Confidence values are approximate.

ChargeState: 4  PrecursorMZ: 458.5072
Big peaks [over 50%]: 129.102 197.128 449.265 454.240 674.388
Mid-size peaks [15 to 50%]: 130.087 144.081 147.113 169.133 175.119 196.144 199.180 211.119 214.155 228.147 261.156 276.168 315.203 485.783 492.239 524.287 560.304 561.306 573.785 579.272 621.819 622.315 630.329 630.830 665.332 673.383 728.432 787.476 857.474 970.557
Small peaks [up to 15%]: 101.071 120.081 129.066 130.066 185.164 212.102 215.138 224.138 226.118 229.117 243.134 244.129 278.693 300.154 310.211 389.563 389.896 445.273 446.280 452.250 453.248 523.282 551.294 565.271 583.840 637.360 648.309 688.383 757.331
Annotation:
m/z 129.102: y1-H2O
m/z 130.087: y1-NH3
m/z 147.113: y1
m/z 211.119: b2-NH3
m/z 228.147: b2
m/z 278.693: y5++
m/z 300.154: internal IEG
m/z 310.211: internal PVI
m/z 315.203: y3
m/z 389.563: y11+++
m/z 389.896: y11+++ iso1
m/z 454.240: b4
m/z 485.783: y9++
m/z 551.294: b5
m/z 583.840: y11++
m/z 648.309: b6-NH3
m/z 665.332: b6
m/z 728.432: y7
m/z 857.474: y8
m/z 970.557: y9
Match: ARPEPNPVIEGDLKPAK (very high, 99%)
Mods: none
Calculated mass: 1829.9999 Da
Share of listed intensity explained: 32%
Protein: NADH dehydrogenase [ubiquinone] 1 alpha subcomplex subunit 8 (Ndufa8, Q9DCJ5)
Position in protein: 146-162
Species: Mus musculus

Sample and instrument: Species of origin: Mus musculus. Label-free quantitative proteomics of integral membrane fractions from brain and other organs of adult wild-type mice, used to compare the abundance of calcium transport systems (PMCA, NCX, SERCA) across tissues. There is one run per tissue. The sample: genotype: wild type; material: spleen; extract: integral membrane fraction (carbonate-extracted); time: adult. Enzymatic digestion was performed using trypsin.